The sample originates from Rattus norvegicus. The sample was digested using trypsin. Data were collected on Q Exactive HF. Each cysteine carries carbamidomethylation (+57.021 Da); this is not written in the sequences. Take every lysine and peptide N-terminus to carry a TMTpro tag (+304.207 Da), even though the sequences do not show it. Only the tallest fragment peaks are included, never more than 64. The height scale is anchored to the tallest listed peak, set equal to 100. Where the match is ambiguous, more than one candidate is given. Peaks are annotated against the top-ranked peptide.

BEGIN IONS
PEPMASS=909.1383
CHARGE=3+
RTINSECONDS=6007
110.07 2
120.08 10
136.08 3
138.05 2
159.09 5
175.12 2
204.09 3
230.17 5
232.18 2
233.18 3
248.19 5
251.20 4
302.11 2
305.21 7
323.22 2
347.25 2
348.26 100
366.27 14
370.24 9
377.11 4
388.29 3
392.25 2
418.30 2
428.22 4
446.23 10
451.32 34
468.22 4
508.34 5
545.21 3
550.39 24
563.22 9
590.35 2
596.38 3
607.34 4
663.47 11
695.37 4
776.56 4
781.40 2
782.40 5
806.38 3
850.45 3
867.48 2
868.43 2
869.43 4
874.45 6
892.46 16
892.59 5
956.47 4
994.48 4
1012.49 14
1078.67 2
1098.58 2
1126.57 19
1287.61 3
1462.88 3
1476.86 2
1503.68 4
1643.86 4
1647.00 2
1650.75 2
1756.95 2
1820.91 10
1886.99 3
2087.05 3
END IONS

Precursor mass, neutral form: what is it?
With 1.00728 as the proton mass, (m/z − 1.00728) × 3 = 2724.393 Da.

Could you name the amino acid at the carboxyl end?
The residue is lysine (K).

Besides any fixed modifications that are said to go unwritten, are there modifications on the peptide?
No, nothing to report.

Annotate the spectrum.
- y1+, 451.32
- y2+, 550.39
- b8+, 1012.49
- y3+, 663.47
- Imm-F, 120.08
- cleaved tag, 305.21
- Imm-W, 159.09
- y4+, 776.56
- internal-CTD, 377.11
- b3+, 607.34
- b8-H2O+, 994.48
- b5+, 781.40
- b1+, 392.25
- b6+, 868.43

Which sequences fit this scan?
1. SSQSSSSGICTDFWDLLVK (prob. 0.99)

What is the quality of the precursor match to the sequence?
The computed m/z is 909.1381; the error is therefore +0.2 ppm.

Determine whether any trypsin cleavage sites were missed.
No site was missed.